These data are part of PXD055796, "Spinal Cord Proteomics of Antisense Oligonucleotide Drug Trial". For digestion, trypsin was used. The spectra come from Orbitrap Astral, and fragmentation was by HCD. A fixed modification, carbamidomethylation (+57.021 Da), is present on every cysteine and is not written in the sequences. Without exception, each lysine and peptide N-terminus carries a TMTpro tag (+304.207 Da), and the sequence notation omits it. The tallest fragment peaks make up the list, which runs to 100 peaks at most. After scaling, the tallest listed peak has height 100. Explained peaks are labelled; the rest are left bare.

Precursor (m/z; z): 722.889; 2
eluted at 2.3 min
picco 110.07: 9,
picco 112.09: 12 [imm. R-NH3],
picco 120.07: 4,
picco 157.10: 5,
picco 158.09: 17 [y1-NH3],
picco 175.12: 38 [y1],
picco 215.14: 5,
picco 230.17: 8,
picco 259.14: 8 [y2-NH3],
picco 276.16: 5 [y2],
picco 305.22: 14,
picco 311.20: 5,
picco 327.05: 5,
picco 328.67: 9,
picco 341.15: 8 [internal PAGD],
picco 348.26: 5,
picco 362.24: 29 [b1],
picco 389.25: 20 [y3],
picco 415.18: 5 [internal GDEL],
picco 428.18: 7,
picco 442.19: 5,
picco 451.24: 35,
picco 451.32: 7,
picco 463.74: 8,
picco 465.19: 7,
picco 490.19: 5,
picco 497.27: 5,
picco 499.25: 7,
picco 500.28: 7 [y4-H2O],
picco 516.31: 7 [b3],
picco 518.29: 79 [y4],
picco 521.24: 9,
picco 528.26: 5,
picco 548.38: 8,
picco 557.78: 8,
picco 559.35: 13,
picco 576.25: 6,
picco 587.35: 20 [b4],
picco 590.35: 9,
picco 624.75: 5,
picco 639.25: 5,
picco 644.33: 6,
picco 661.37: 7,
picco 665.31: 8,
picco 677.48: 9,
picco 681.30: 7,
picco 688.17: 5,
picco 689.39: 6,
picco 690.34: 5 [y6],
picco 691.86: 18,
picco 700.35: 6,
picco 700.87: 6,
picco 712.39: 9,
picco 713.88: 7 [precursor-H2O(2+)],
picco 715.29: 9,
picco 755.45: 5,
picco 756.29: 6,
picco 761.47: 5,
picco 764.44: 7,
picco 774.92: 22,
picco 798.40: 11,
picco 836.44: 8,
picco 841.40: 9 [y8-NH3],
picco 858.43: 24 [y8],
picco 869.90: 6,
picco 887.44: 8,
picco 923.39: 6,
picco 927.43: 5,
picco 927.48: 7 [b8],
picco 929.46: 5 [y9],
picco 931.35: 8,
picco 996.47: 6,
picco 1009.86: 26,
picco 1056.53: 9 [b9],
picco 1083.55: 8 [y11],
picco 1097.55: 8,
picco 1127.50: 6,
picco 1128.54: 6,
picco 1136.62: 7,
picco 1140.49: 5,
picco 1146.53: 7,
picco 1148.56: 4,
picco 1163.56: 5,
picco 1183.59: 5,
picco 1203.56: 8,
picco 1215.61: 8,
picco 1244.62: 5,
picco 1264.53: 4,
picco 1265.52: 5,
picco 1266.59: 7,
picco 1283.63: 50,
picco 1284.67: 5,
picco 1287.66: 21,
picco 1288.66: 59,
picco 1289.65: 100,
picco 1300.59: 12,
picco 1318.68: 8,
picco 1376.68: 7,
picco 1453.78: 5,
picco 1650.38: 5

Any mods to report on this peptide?
No modifications to list.

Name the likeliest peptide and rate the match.
GPGAPAGDELTR
Probability: 99%